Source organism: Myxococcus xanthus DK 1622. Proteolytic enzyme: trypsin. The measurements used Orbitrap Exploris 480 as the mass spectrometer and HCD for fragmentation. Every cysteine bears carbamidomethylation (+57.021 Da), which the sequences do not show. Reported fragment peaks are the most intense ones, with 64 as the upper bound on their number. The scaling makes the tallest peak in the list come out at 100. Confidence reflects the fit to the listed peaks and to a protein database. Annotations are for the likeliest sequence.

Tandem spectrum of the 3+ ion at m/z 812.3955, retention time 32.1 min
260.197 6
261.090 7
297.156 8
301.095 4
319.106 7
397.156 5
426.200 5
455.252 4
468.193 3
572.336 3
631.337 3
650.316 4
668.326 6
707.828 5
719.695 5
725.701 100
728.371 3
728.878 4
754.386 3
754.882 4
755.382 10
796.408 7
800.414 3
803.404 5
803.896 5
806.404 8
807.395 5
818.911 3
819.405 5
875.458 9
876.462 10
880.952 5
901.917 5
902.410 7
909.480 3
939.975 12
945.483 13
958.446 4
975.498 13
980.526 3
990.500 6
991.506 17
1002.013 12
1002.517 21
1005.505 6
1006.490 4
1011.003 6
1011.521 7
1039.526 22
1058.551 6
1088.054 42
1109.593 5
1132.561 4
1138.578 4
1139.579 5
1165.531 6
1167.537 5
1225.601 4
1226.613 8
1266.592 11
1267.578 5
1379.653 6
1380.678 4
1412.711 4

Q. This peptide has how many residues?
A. Length: 22 residues.

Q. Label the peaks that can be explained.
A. y2 (260.20); y8 (876.46); y9 (1005.51); y10 (1165.53); y11 (1266.59); y12 (1379.65); y13^2+ (754.39); y14^2+ (818.91); y15^2+ (875.46); y16^2+ (939.98); y17^2+ (975.50); y18^2+ (1011.00); y19^2+ (1039.53); y20^2+ (1088.05); y20^3+ (725.70); b2 (261.09); y18-H2O^2+ (1002.01); b4-H2O (397.16); b5-H2O (468.19); parent-H2O^3+ (806.40); int. PGAA (297.16); int. PGAAE (426.20); y13^2+ isotope (754.88); y18-H2O^2+ isotope (1002.52)

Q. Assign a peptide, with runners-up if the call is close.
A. EMPGAAELEKLTCEDSTEALIK [99%]